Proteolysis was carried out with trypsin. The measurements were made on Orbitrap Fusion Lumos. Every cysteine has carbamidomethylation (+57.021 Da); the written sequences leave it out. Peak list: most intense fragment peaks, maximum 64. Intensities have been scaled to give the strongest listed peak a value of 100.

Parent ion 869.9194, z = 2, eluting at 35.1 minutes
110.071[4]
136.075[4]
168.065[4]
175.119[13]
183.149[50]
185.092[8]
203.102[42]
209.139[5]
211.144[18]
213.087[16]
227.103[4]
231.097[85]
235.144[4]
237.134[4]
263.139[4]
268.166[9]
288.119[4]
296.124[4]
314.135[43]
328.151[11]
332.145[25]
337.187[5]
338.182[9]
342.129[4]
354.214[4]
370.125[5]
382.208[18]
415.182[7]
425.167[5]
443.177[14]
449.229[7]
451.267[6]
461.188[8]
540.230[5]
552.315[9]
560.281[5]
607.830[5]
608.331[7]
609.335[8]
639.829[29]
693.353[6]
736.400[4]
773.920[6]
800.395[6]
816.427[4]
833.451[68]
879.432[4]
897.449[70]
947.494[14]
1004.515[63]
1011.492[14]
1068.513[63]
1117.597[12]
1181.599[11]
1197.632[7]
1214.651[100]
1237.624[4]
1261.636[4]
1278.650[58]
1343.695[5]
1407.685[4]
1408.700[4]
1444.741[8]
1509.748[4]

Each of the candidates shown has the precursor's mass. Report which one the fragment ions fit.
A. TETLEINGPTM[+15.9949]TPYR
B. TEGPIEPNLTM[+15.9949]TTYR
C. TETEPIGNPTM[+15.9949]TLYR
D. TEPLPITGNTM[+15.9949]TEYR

The answer is C. b and y ion matches: 5 for A, 4 for B, 16 for C and 4 for D.

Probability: 0.99
Peak identities: {"y11-64": 1214.65, "b2": 231.10, "y7": 897.45, "y7-64": 833.45, "y9": 1068.51, "y9-64": 1004.52, "y11": 1278.65, "PI-28 internal": 183.15, "b3-18": 314.14, "a2": 203.10, "y11^2": 639.83, "b3": 332.15, "PI internal": 211.14, "PIGN internal": 382.21, "b2-18": 213.09, "b4-18": 443.18, "y8-64": 947.49, "y8": 1011.49, "y1": 175.12, "y10-64": 1117.60, "TEP internal": 328.15, "y10": 1181.60, "PIG internal": 268.17, "y4": 552.32, "y2": 338.18, "b4": 461.19, "y13-64": 1444.74, "y11-64^2 iso1": 608.33, "y7^2": 449.23, "y6": 800.40, "y3": 451.27, "y12-64": 1343.70, "b5-18": 540.23, "y11-64^2": 607.83, "y12 iso1": 1408.70, "imm Y": 136.08, "y6-64": 736.40, "y7-18": 879.43, "EP internal": 227.10, "y12": 1407.69}